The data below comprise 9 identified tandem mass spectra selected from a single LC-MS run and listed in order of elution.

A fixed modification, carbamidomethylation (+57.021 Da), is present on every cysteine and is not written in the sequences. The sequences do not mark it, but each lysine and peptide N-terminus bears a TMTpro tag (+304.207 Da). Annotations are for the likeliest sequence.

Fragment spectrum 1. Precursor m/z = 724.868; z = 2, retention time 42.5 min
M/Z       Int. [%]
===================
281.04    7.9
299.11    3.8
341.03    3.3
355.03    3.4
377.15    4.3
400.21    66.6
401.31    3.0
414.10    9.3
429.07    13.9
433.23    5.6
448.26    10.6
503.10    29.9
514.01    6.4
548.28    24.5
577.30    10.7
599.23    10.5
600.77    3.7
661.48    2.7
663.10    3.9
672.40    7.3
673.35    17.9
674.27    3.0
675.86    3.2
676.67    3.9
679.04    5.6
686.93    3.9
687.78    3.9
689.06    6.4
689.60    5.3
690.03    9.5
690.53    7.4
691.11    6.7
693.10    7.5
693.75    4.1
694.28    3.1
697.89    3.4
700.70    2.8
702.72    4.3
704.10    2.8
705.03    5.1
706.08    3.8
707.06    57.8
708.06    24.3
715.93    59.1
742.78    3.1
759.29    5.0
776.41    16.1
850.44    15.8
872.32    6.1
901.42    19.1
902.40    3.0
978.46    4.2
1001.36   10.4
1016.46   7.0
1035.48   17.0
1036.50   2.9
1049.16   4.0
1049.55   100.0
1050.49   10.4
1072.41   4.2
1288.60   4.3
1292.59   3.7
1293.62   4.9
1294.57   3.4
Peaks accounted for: y3 +PQR = 400.21, y6 +SAD = 673.35, y8 +LD = 901.42, y9 +D = 1016.46, b1 +Q = 433.23, b2 +D = 548.28, b3 +L = 661.48, b4 +D = 776.41, b7 +SAD = 1049.55, b4-NH3 = 759.29, parent-H2O 2+ = 715.93, y3 iso1 = 401.31, y6 iso1 = 674.27, y8 iso1 = 902.40, b7 iso1 = 1050.49
Suggested sequence: QDLDSADPQR (prob. 0.99)

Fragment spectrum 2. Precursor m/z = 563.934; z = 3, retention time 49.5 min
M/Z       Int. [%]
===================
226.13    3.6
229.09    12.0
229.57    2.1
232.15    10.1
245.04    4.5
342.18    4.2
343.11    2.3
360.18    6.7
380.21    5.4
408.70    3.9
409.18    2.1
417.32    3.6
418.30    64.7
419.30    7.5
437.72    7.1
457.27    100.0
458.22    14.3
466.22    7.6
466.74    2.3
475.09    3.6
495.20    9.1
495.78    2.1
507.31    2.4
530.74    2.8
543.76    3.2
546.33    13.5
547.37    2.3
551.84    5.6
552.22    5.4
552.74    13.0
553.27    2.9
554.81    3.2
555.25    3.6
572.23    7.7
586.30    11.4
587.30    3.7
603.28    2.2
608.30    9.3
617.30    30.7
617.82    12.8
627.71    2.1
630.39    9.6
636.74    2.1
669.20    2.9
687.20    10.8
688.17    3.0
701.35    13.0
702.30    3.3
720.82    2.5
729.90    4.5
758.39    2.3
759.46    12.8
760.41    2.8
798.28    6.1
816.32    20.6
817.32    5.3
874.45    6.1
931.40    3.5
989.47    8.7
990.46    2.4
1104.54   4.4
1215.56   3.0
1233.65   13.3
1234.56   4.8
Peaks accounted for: y2 +GR = 232.15, y3 +Q = 360.18, y4 +P = 457.27, y4 2+ = 229.09, y5 +E = 586.30, y6 +D = 701.35, y7 +D = 816.32, y7 2+ = 408.70, y8 +D = 931.40, y8 2+ = 466.22, y9 2+ +E = 530.74, y11 2+ +PD = 636.74, b1 +L = 418.30, b3 +PD = 630.39, b4 +E = 759.46, b5 +D = 874.45, b6 +D = 989.47, b6 2+ = 495.20, b7 +D = 1104.54, b7 2+ = 552.74, b8 +E = 1233.65, b8 2+ = 617.30, b10 2+ +PQ = 729.90, b11 2+ +G = 758.39, b7-H2O 2+ = 543.76, b8-H2O = 1215.56, b8-H2O 2+ = 608.30, b10-H2O 2+ = 720.82, b1 iso1 = 419.30, y4 iso1 = 458.22, y5 iso1 = 587.30, y6 iso1 = 702.30, b4 iso1 = 760.41, y7 iso1 = 817.32, b6 iso1 = 990.46, b8 iso1 = 1234.56
Suggested sequence: LPDEDDDEPQGR (prob. 0.99)

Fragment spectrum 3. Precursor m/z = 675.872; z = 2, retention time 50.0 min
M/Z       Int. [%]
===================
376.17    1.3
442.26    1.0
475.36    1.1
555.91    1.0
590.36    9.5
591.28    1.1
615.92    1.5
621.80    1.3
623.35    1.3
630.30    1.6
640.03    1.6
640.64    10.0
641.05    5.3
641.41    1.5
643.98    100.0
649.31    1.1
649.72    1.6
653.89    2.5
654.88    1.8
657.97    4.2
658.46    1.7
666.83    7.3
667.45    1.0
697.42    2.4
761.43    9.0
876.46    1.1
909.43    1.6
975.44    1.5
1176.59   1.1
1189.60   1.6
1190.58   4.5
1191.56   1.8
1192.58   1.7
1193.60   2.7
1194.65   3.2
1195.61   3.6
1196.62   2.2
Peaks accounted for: y7 = 761.43, b3 +AVD = 590.36, parent-H2O 2+ = 666.83, b3 iso1 = 591.28
Suggested sequence: AVDAM(+15.99)TPIGR (prob. 0.90)

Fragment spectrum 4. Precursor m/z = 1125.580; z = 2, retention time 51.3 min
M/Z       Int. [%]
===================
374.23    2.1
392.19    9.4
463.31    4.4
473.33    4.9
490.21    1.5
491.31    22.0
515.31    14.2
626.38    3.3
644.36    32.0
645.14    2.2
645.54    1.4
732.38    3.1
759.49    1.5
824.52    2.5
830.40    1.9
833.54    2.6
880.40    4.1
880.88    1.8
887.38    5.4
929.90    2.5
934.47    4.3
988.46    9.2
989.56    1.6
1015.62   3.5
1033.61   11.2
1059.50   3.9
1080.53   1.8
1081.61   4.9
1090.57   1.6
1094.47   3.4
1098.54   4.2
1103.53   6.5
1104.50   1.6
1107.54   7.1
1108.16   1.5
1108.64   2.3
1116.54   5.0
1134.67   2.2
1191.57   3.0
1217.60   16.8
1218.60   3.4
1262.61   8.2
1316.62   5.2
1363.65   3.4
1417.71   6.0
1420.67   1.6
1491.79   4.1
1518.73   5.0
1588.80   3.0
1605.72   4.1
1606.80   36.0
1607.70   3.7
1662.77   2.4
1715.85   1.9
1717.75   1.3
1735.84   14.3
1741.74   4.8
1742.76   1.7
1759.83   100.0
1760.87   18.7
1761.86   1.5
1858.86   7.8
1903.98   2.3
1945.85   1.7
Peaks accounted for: y5 = 515.31, y6 +E = 644.36, y8 +AD = 830.40, y9 +G = 887.38, y10 +T = 988.46, y11 +A = 1059.50, y13 +TG = 1217.60, y14 +V = 1316.62, y15 +T = 1417.71, y16 +T = 1518.73, y17 +S = 1605.72, y18 +G = 1662.77, y19 +P = 1759.83, y19 2+ = 880.40, y20 +V = 1858.86, y20 2+ = 929.90, b1 +S = 392.19, b2 +V = 491.31, b5 +PGS = 732.38, b6 +T = 833.54, b7 +T = 934.47, b8 +V = 1033.61, b9 +T = 1134.67, b10 +G = 1191.57, b11 +A = 1262.61, b12 +T = 1363.65, b13 +G = 1420.67, b14 +A = 1491.79, b15 +D = 1606.80, b16 +E = 1735.84, b18 +PA = 1903.98, y6-H2O = 626.38, y12-H2O = 1098.54, y19-H2O = 1741.74, b2-H2O = 473.33, b8-H2O = 1015.62, a2 = 463.31, y10 iso1 = 989.56, y13 iso1 = 1218.60, b15 iso1 = 1607.70, y19 iso1 = 1760.87
Suggested sequence: SVPGSTTVTGATGADEPAATR (prob. 0.99)

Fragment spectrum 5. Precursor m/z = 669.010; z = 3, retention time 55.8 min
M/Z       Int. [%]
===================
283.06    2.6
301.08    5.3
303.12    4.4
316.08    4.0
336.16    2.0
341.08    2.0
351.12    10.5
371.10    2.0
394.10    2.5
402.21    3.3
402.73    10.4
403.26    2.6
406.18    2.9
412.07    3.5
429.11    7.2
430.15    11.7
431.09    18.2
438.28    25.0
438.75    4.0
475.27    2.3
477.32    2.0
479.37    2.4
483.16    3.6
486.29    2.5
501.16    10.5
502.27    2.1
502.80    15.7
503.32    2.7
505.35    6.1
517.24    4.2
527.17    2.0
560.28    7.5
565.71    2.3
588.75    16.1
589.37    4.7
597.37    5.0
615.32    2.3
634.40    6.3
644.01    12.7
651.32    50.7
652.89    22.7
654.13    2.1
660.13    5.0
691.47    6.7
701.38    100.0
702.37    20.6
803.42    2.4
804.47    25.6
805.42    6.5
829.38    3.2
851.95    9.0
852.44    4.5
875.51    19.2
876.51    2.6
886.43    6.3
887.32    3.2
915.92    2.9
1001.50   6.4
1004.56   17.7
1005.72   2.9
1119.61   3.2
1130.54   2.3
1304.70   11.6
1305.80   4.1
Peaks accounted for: y2 +QR = 303.12, y3 +V = 402.21, y4 +D = 517.24, y6 +PS = 701.38, y6 2+ = 351.12, y7 +Q = 829.38, y8 +G = 886.43, y9 +D = 1001.50, y9 2+ = 501.16, y10 +E = 1130.54, y10 2+ = 565.71, b2 +TV = 505.35, b3 +E = 634.40, b4 +G = 691.47, b5 +L = 804.47, b5 2+ = 402.73, b6 +A = 875.51, b6 2+ = 438.28, b7 +E = 1004.56, b7 2+ = 502.80, b8 +D = 1119.61, b8 2+ = 560.28, b9 2+ +G = 588.75, b10 +Q = 1304.70, b10 2+ = 652.89, b14 2+ = 851.95, b10-H2O 2+ = 644.01, a2 = 477.32, y6 iso1 = 702.37, b5 iso1 = 805.42, b6 iso1 = 876.51, y8 iso1 = 887.32, b7 iso1 = 1005.72, b10 iso1 = 1305.80
Suggested sequence: TVEGLAEDGQPSDVQR (prob. 0.99)

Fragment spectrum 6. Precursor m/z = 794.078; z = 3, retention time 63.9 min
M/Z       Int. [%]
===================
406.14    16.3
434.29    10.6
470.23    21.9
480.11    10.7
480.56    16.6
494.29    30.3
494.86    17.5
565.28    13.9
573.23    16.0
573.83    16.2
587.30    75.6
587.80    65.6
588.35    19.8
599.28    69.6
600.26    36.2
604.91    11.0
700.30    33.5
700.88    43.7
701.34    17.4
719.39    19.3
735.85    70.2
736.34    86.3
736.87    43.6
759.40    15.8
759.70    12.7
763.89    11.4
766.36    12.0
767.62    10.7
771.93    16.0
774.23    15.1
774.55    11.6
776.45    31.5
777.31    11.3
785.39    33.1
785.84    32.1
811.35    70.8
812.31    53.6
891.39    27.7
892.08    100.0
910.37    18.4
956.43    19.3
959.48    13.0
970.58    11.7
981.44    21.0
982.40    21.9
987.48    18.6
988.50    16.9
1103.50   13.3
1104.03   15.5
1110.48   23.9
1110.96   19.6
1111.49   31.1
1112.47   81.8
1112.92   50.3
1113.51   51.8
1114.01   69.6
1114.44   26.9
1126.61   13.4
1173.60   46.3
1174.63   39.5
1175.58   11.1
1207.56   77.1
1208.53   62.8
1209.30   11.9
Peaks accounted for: y4 = 470.23, y5 +E = 599.28, y7 +PD = 811.35, y7 2+ = 406.14, y8 +V = 910.37, y9 +A = 981.44, y10 +E = 1110.48, y11 +P = 1207.56, b6 = 987.48, b6 2+ = 494.29, b7 +W = 1173.60, b7 2+ = 587.30, b9 2+ +PE = 700.30, b10 2+ +A = 735.85, b11 2+ +V = 785.39, b13 2+ +PD = 891.39, b14 2+ +E = 956.43, b17 2+ +HTG = 1104.03, b6-NH3 = 970.58, y5 iso1 = 600.26, b7 iso1 = 1174.63, y11 iso1 = 1208.53
Suggested sequence: RPLGCVWPEAVPDEHTGR (prob. 0.99)

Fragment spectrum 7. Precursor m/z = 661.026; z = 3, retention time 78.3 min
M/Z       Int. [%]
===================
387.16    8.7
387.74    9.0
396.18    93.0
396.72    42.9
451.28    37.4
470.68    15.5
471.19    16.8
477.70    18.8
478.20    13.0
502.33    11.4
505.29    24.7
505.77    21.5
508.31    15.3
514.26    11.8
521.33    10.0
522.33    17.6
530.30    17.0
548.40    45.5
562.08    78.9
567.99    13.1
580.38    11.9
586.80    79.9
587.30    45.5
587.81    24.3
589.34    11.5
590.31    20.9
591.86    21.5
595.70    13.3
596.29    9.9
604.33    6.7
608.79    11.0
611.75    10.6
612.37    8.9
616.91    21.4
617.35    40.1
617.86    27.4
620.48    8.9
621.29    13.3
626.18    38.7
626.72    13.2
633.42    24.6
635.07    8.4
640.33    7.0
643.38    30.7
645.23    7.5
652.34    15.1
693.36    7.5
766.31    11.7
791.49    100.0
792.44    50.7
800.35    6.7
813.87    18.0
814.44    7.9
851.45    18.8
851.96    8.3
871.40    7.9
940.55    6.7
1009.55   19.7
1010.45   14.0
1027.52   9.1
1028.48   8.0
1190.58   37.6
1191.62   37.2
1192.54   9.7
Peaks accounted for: y1 +K = 451.28, y2 +E = 580.38, y4 +PN = 791.49, y4 2+ = 396.18, y5 2+ +Y = 477.70, y6 2+ +S = 521.33, b5 = 940.55, b5 2+ = 471.19, b6 +S = 1027.52, b6 2+ = 514.26, b7 +Y = 1190.58, b7 2+ = 595.70, b10 2+ +PNE = 766.31, b6-H2O = 1009.55, b6-H2O 2+ = 505.29, b7-H2O 2+ = 586.80, y4 iso1 = 792.44, b6-H2O iso1 = 1010.45
Suggested sequence: VM(+15.99)FELSYPNEK (prob. 0.98)

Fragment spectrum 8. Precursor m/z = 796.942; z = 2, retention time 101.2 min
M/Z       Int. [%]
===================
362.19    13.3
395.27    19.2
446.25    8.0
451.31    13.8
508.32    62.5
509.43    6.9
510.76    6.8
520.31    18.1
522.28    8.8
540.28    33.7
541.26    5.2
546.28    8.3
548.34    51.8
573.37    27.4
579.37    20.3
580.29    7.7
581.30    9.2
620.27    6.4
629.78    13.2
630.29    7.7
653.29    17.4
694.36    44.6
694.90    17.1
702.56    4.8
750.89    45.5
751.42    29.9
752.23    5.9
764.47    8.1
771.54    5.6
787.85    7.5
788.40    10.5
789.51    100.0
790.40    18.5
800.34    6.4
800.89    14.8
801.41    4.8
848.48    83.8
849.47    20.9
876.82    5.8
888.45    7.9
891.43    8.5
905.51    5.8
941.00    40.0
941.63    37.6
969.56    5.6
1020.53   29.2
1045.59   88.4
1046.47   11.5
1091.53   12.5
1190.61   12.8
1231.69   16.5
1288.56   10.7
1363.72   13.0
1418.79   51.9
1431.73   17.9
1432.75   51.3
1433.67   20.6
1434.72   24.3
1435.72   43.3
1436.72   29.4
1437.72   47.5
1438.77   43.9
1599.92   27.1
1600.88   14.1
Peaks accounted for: y5 = 573.37, y6 +E = 702.56, y9 +PFV = 1045.59, y10 +W = 1231.69, b1 +G = 362.19, b2 +W = 548.34, b5 +PFV = 891.43, b6 +E = 1020.53, b7 +A = 1091.53, b8 +V = 1190.61, b10 +LD = 1418.79, a2 = 520.31, a4 = 764.47, parent-H2O 2+ = 787.85, y9 iso1 = 1046.47
Suggested sequence: GWPFVEAVLDR (prob. 0.99)

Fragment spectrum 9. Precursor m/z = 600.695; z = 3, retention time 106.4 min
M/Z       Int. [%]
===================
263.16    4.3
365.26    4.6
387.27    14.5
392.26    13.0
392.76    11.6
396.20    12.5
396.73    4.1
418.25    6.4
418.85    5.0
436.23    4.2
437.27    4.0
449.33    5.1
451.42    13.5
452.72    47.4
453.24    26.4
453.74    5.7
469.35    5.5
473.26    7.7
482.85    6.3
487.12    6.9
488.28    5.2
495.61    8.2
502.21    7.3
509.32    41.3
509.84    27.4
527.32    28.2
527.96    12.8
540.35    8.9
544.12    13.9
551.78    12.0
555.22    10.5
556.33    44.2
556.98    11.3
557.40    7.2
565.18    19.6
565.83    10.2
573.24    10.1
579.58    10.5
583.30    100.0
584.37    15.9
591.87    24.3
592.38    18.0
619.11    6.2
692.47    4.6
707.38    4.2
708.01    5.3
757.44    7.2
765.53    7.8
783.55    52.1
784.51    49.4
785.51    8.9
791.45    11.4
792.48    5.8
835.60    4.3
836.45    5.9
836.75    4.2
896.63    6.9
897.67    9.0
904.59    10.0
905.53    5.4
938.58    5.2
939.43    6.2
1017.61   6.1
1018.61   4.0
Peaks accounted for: y3 +VIR = 387.27, y6 +PWL = 783.55, y6 2+ = 392.26, y7 +L = 896.63, y9 2+ +VL = 555.22, b4 = 692.47, b5 +V = 791.45, b6 +L = 904.59, b6 2+ = 452.72, b7 +L = 1017.61, b7 2+ = 509.32, b3-H2O = 573.24, b5 iso1 = 792.48, b6 iso1 = 905.53, b7 iso1 = 1018.61
Suggested sequence: NDGTVLLPWLVIR (prob. 0.90)

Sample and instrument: The sample material stems from Streptomyces formicae. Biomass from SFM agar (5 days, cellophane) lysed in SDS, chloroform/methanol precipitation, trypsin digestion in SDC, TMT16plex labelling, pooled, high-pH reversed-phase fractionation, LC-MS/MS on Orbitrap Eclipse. Recorded for this sample: material: whole-cell biomass; medium: SFM agar; time: 5 days growth. The peptides come from proteins digested with trypsin. Spectra were recorded on Orbitrap Eclipse using CID fragmentation. MS2 resolution: low (0.5 m/z tolerance).